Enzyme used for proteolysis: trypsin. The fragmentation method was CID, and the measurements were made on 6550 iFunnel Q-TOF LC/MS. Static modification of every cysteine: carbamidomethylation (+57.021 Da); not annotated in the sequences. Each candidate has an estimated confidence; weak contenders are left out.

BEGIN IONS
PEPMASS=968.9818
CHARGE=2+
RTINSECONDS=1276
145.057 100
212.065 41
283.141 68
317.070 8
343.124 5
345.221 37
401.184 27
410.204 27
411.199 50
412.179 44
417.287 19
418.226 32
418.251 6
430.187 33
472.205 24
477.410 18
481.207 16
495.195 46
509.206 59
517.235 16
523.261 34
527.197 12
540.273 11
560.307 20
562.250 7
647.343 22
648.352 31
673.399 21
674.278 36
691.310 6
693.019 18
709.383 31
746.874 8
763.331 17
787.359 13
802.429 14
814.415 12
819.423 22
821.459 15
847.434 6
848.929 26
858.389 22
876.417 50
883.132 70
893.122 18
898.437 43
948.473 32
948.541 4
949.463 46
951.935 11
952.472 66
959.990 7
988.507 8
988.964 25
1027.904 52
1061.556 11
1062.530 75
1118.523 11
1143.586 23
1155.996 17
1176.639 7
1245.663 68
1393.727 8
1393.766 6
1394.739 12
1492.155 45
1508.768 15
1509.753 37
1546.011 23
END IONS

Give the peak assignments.
345.221 y3 +GIR
560.307 y5 +TN
647.343 y6 +S
819.423 y8 +TA
948.473 y9 +E
1061.556 y10 +I
1245.663 y12 +AL
145.057 b2 +SG
430.187 b5 +N[Deamidated]GL
763.331 b8 +DFA
876.417 b9 +L
1118.523 b11 +IE
802.429 y15-17(2+)
412.179 b5-18
527.197 b6-18
674.278 b7-18
858.389 b9-18
959.990 precursor-18(2+)

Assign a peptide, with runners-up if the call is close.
{"SGN[Deamidated]GLDFALIETASTNGIR": "90%"}

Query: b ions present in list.
b2, b5, b8, b9 and b11.

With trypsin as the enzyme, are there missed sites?
Zero.